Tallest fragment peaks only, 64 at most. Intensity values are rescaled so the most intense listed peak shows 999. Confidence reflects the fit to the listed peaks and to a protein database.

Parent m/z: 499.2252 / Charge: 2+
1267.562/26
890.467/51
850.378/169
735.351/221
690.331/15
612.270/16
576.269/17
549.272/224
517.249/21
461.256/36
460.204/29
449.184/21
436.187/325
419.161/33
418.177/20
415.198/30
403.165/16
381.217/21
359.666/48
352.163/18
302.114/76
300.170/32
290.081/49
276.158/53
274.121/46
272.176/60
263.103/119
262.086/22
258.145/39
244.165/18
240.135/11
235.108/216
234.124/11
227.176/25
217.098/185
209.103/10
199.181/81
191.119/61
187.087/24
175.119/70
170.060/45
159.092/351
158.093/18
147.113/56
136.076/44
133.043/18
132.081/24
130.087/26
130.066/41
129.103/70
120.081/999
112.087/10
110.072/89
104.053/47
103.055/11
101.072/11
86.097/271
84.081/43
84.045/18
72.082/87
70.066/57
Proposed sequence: FDWLC[Carbamidomethyl]EK (almost certain, 99%)
Modified residues: carbamidomethylation on C5
Error: -1.7 ppm
Bond coverage: 6 of 6
From protein: Obg-like ATPase 1 (SMACR_04940, A0A8S8ZFH1)
Protein positions: 277-283
Taxon: Sordaria macrospora
Neutral mass: 996.436 Da
Peaks accounted for:
84.045 immonium E-H2O
84.081 immonium K-NH3
86.097 immonium L/I
120.081 immonium F
129.103 y1-H2O
130.087 y1-NH3
133.043 immonium C(cam)
147.113 y1
159.092 immonium W
235.108 a2
258.145 y2-H2O
262.086 internal-C[Carbamidomethyl]E-CO
263.103 b2
272.176 internal-WL-CO
274.121 internal-LC[Carbamidomethyl]
276.158 y2
290.081 internal-C[Carbamidomethyl]E
300.170 internal-WL
302.114 internal-DW
359.666 y5-NH3++
403.165 internal-LC[Carbamidomethyl]E
415.198 internal-DWL
418.177 y3-H2O
419.161 y3-NH3
436.187 y3
449.184 b3
460.204 internal-WLC[Carbamidomethyl]
549.272 y4
735.351 y5
850.378 y6

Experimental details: Biological source: Sordaria macrospora. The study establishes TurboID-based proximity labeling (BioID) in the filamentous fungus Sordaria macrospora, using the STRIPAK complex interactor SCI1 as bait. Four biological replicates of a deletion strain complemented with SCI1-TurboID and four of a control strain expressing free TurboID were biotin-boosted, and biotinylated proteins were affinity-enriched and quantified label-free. The sample: material: mycelium; medium: Sordaria Westergaard's medium with 50 nM biotin and 40 mg/L arginine; time: 4 days growth; treatment: biotin boost 10 µM, 30 min; extract: biotin affinity purification (Strep-Tactin). Digestion of the proteins employed trypsin. These spectra were measured on Q Exactive HF. The software merged each recognised isotope cluster into one peak at charge 1.